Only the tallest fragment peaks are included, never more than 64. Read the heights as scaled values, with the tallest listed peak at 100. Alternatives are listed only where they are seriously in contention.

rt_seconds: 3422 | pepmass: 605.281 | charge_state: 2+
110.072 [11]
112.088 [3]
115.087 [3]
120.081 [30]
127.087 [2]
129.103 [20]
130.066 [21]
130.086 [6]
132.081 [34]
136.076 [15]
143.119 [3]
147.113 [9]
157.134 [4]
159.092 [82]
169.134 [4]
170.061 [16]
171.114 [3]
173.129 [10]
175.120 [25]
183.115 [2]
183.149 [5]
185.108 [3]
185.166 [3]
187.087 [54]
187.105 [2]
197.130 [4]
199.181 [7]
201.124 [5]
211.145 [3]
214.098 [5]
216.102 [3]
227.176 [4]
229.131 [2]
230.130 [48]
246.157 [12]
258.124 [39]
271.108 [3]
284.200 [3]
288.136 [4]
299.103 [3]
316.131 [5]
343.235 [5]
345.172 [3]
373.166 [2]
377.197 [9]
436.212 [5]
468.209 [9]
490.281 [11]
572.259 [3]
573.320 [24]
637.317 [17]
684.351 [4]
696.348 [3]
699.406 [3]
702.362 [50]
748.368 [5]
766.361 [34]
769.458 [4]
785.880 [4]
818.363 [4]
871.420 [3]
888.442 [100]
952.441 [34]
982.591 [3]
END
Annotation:
888.442: y7-CH4SO
159.092: immonium W
702.362: y6-CH4SO
230.130: a2
258.124: b2
952.441: y7
766.361: y6
175.120: y1
573.320: y5-CH4SO
637.317: y5
246.157: y2
490.281: y4
377.197: y3
468.209: y7-NH3^2+
112.088: immonium R-NH3
229.131: y2-NH3
Best candidate: AWWEM(ox)LMAR
Estimated probability: 0.99
Other candidates: none found
Molecular formula: C55H80N14O13S2
Calculated mass: 1208.5471 Da
Explained intensity: 58%
Bonds covered: 7 of 8
Measured neutral mass: 1208.547 Da

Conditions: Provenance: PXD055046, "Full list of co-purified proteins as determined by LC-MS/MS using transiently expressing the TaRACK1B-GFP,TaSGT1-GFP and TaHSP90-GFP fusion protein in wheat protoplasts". Organism of origin: Triticum aestivum. Experimental condition: material: protoplasts; genotype: transient expression of TaSGT1-GFP; treatment: bait TaSGT1-GFP; time: 16 h after transfection; extract: immunoprecipitation eluate. The peptides come from proteins digested with trypsin. For these spectra the fragmentation method was HCD.